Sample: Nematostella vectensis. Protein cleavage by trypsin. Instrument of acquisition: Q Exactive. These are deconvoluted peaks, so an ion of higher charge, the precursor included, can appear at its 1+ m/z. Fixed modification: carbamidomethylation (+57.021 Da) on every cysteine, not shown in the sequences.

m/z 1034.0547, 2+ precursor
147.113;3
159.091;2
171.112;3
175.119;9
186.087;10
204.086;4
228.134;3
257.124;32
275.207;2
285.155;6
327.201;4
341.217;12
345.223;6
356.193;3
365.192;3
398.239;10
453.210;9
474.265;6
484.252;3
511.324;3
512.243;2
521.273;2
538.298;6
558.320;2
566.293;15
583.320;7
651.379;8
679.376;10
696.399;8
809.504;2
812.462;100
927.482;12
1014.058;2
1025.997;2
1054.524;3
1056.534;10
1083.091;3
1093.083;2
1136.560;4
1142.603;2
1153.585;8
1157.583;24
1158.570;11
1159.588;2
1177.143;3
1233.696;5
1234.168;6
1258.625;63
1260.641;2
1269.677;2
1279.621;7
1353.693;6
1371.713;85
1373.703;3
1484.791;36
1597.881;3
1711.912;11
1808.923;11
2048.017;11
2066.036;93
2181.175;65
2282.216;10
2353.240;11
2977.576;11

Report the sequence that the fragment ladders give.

The neutral mass is 2066.095 Da for the 2+ precursor at m/z 1034.0547.

For the y series, read from the C-terminus and start from water plus a proton (19.018):
y1 175.119: +156.101 = R
y3 345.223: +170.104 = possibly A + V, or G + L/I (order not shown)
y4 474.265: +129.042 = E
y 812.462: +338.197 = a gap that this step does not resolve
y 927.482: +115.020 = D
y 1056.534: +129.052 = E
y 1157.583: +101.049 = T
y 1258.625: +101.042 = T
y 1371.713: +113.088 = L/I
y 1484.791: +113.078 = L/I
y 1597.881: +113.090 = L/I
y 1711.912: +114.031 = N
From the final y ion to the full peptide (MH+): 355.19 = a gap that this step does not resolve

b series | from N-terminus | start H+ (1.007):
b2 186.087: +185.080 = possibly A + N, or G + Q (order not shown)
b3 257.124: +71.037 = A
b4 356.193: +99.069 = V
b6 583.320: +227.127 = possibly A + R, or L/I + N, or Q + V (order not shown)
b7 696.399: +113.079 = L/I

These singly charged ions give only part of the sequence: {185.080}AVNLLLTTED{338.197}E{170.104}R. Any L could be I.

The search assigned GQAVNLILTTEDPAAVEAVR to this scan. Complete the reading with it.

Gap 185.080 -> GQ (185.080)
Gap 338.197 -> PAAV (338.195)
Gap 170.104 -> AV (170.106)
Calculated mass 2066.101 Da; observed 2066.095 Da.

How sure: almost certain, 99%
Peak labels:
- 812.462: y8
- 1371.713: y13
- 1258.625: y12
- 1484.791: y14
- 257.124: b3
- 1157.583: y11
- 566.293: b6-NH3
- 927.482: y9
- 341.217: int(NLI)
- 1711.912: y16
- 1056.534: y10
- 186.087: b2
- 679.376: b7-NH3
- 398.239: int(AVNL)
- 453.210: b5-NH3
- 175.119: y1
- 696.399: b7
- 583.320: b6
- 1353.693: y13-H2O
- 285.155: int(AVN)
- 345.223: y3
- 474.265: y4
- 327.201: int(VNL)
- 356.193: b4
- 171.112: int(AV)
- 1597.881: y15
- 228.134: int(NL)